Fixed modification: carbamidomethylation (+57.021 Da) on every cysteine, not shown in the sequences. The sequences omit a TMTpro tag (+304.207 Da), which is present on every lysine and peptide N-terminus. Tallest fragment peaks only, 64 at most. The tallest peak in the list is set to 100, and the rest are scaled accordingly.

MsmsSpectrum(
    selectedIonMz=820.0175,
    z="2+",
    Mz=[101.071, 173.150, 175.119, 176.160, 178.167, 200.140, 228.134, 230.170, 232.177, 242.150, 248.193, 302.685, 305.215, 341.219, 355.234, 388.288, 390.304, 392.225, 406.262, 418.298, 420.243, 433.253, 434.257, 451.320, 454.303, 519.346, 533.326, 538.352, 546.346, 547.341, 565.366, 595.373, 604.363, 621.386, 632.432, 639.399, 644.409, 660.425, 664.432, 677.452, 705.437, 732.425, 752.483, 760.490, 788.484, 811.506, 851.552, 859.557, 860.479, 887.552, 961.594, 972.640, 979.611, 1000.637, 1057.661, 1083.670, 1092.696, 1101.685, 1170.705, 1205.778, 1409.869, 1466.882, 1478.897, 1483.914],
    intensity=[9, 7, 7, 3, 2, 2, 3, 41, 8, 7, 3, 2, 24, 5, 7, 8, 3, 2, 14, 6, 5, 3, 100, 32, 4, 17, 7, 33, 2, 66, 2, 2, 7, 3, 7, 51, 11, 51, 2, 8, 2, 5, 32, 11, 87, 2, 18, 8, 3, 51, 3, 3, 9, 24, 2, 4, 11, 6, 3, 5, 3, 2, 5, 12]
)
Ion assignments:
y(1) 451.320
y(2) 538.352
y(3) 639.399
y(4) 752.483
y(5) 851.552
y(6) 979.611
y(7) 1092.696
y(8) 1205.778
b(1) 434.257
b(2) 547.341
b(3) 660.425
b(4) 788.484
b(5) 887.552
b(6) 1000.637
b(7) 1101.685
y(3)-H2O 621.386
y(6)-H2O 961.594
b(7)-H2O 1083.670
b(8)-H2O 1170.705
a(1) 406.262
a(2) 519.346
a(3) 632.432
a(4) 760.490
a(5) 859.557
a(6) 972.640
parent-NH3++ 811.506
QV-CO internal 200.140
QV internal 228.134
LQ internal 242.150
LQV internal 341.219
ILQ internal 355.234
ILQV internal 454.303
Q immonium 101.071
cleaved tag 305.215
Peptide: EILQVITSK (secure)
PTMs: only the fixed ones
Calculated mass: 1638.0213 Da
Mass error: -0.5 ppm
Bonds covered: 8 of 8
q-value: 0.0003
Source protein: ATPase family gene 2 protein homolog B (AFG2B, Q9BVQ7)
Protein positions: 376-384
Order not fixed by the main ion series: none

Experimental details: Sampled organism(s): Homo sapiens. Conditions of this sample: strain: HepaRG. The proteins had been digested by trypsin.